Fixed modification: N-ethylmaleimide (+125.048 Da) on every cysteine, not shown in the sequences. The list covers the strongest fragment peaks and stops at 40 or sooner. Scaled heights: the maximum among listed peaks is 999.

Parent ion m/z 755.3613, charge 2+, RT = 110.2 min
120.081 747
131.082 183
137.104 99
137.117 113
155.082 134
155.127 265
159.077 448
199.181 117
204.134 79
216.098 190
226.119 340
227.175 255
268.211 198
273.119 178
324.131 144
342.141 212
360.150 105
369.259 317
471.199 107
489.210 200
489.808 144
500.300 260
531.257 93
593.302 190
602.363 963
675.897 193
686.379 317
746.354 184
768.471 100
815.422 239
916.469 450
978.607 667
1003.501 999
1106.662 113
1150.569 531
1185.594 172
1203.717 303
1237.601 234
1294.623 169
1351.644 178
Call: TGGGSFSTEWMTLK[+8.0142]
Posterior probability: 99%
Next best: nothing close
Precursor error: +1.3 ppm; Explained intensity: 61%; Bond coverage: 12 of 13; From protein: Replication protein A 70 kDa DNA-binding subunit (RPA1, Q24492); Location: 416-429; Residues whose order the peaks leave open: T1-G2
Peak identities:
120.081 747 immonium F
131.082 183 a2+
137.104 99 n/a
137.117 113 y1-H2O+
155.082 134 n/a
155.127 265 y1+
159.077 448 b2+
199.181 117 n/a
204.134 79 n/a
216.098 190 b3+
226.119 340 n/a
227.175 255 n/a
268.211 198 y2+
273.119 178 b4+
324.131 144 n/a
342.141 212 b5-H2O+
360.150 105 b5+
369.259 317 y3+
471.199 107 n/a
489.210 200 b6-H2O+
489.808 144 n/a
500.300 260 y4+
531.257 93 n/a
593.302 190 n/a
602.363 963 n/a
675.897 193 n/a
686.379 317 y5+
746.354 184 prec-H2O++
768.471 100 n/a
815.422 239 y6+
916.469 450 y7+
978.607 667 n/a
1003.501 999 y8+
1106.662 113 n/a
1150.569 531 y9+
1185.594 172 n/a
1203.717 303 n/a
1237.601 234 y10+
1294.623 169 y11+
1351.644 178 y12+

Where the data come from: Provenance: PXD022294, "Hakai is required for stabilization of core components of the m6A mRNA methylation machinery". organism=Drosophila melanogaster. Enzyme used for proteolysis: trypsin. Tandem mass spectra were obtained on Q Exactive Plus by means of HCD fragmentation.